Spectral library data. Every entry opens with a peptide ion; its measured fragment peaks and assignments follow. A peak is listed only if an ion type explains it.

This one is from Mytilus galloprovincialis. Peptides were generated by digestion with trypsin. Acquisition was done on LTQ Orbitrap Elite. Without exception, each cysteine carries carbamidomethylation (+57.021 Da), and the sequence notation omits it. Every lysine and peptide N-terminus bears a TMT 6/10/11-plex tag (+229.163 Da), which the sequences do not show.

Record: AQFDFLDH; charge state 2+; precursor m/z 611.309
110.071 : 42 <imm. H>
120.081 : 26 <imm. F>
156.077 : 38 <y_1>
230.170 : 35 <cleaved tag>
271.103 : 18 <y_2>
301.208 : 7 <b_1>
429.266 : 10 <b_2>
576.328 : 15 <b_3>
691.360 : 100 <b_4>
838.429 : 23 <b_5>
Assignment confidence: 0.99

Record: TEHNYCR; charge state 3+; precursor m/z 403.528
102.055 : 4 <imm. E>
110.071 : 100 <imm. H>
112.087 : 3 <imm. R-NH3>
133.043 : 5 <imm. C(cam)>
136.075 : 8 <imm. Y>
158.093 : 4 <y_1-NH3>
175.119 : 18 <y_1>
230.170 : 22 <cleaved tag>
250.119 : 4 <int(NY-CO)>
278.114 : 2 <int(NY)>
303.223 : 9 <a_1>
318.123 : 10 <y_2-NH3>
324.102 : 3 <int(YC)>
331.218 : 23 <b_1>
335.150 : 9 <y_2>
432.265 : 26 <a_2>
442.251 : 4 <b_2-H2O>
460.260 : 50 <b_2>
481.188 : 2 <y_3-NH3>
498.213 : 15 <y_3>
569.325 : 4 <a_3>
595.229 : 13 <y_4-NH3>
597.322 : 4 <b_3>
612.255 : 29 <y_4>
732.293 : 2 <y_5-NH3>
749.317 : 3 <y_5>
Assignment confidence: 0.99